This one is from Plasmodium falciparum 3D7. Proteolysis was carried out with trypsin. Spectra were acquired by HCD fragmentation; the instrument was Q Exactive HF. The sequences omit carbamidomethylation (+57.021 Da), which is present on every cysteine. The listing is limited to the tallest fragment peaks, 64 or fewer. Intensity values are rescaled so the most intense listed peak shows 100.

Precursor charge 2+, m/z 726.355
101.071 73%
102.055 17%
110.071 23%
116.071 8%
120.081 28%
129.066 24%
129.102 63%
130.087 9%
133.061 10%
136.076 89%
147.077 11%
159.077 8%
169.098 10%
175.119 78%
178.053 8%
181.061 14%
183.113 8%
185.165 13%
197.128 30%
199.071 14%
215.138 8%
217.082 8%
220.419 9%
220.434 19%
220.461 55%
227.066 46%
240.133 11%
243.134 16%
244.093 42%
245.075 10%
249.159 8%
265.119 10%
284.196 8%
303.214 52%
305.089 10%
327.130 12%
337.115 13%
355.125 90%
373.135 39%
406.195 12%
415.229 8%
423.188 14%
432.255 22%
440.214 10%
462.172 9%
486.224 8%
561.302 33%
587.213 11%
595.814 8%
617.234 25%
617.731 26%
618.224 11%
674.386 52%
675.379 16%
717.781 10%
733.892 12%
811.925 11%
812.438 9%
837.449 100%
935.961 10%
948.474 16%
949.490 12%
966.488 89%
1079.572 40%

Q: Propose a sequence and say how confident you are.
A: EDQLEYLEEKR
How sure: very high

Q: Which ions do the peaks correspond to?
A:
837.449 y6
355.125 b3-H2O
966.488 y7
136.076 Imm-Y
175.119 y1
101.071 Imm-Q
303.214 y2
674.386 y5
227.066 b2-H2O
244.093 internal-DQ
1079.572 y8
373.135 b3
561.302 y4
432.255 y3
102.055 a1
243.134 internal-LE
948.474 y7-H2O
406.195 internal-LEY
245.075 b2
215.138 internal-LE-CO
217.082 a2
486.224 b4
415.229 y3-NH3
595.814 y9-NH3^2